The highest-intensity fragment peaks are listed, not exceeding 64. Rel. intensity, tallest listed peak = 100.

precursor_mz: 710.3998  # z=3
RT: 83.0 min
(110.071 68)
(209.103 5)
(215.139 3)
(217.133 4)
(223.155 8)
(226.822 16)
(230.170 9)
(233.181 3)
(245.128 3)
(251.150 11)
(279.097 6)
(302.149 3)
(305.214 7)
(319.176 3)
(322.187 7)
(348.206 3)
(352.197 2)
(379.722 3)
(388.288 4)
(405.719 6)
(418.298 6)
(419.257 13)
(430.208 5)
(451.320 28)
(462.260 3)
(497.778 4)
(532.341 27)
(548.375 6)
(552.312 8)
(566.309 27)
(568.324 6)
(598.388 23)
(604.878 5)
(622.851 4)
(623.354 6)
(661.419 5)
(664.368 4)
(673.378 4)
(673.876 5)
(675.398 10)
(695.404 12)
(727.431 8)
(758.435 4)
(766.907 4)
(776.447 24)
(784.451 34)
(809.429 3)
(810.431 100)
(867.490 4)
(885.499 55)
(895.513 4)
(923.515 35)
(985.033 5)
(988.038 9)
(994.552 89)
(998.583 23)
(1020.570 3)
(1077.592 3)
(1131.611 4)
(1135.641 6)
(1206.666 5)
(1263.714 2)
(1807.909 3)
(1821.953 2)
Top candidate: [TMTpro]-NIYDIAHLTGEFK[TMTpro]
Posterior probability: 0.99
Other contenders: -
PTMs: a TMTpro tag on the N-terminus and a TMTpro tag on K13
Matched intensity: 78%
Order taken from the database: none
Peak annotations:
(110.071 68) [H immonium]
(209.103 5) [internal AH]
(215.139 3) [internal LT]
(217.133 4) [?]
(223.155 8) [internal HL-CO]
(226.822 16) [?]
(230.170 9) [?]
(233.181 3) [?]
(245.128 3) [?]
(251.150 11) [internal HL]
(279.097 6) [internal YD]
(302.149 3) [?]
(305.214 7) [cleaved tag]
(319.176 3) [?]
(322.187 7) [internal IAH]
(348.206 3) [?]
(352.197 2) [internal HLT]
(379.722 3) [?]
(388.288 4) [?]
(405.719 6) [?]
(418.298 6) [?]
(419.257 13) [b1]
(430.208 5) [?]
(451.320 28) [y1]
(462.260 3) [?]
(497.778 4) [?]
(532.341 27) [b2]
(548.375 6) [?]
(552.312 8) [?]
(566.309 27) [b7++]
(568.324 6) [y7++]
(598.388 23) [y2]
(604.878 5) [?]
(622.851 4) [b8++]
(623.354 6) [b8++ 13C]
(661.419 5) [?]
(664.368 4) [b9-H2O++]
(673.378 4) [b9++]
(673.876 5) [b9++ 13C]
(675.398 10) [?]
(695.404 12) [b3]
(727.431 8) [y3]
(758.435 4) [?]
(766.907 4) [?]
(776.447 24) [?]
(784.451 34) [y4]
(809.429 3) [?]
(810.431 100) [b4]
(867.490 4) [y5-H2O]
(885.499 55) [y5]
(895.513 4) [?]
(923.515 35) [b5]
(985.033 5) [?]
(988.038 9) [?]
(994.552 89) [b6]
(998.583 23) [y6]
(1020.570 3) [?]
(1077.592 3) [?]
(1131.611 4) [b7]
(1135.641 6) [y7]
(1206.666 5) [?]
(1263.714 2) [?]
(1807.909 3) [?]
(1821.953 2) [?]

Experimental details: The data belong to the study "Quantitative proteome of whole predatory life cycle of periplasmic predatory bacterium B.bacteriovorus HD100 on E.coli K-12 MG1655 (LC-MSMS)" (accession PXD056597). The specimen is from Bdellovibrio bacteriovorus HD100. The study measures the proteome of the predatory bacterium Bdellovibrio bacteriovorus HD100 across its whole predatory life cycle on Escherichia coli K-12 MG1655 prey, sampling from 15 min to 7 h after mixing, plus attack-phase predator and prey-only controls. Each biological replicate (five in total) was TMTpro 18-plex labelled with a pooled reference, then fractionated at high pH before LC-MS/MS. Digestion: trypsin. Source instrument: Orbitrap Fusion Lumos.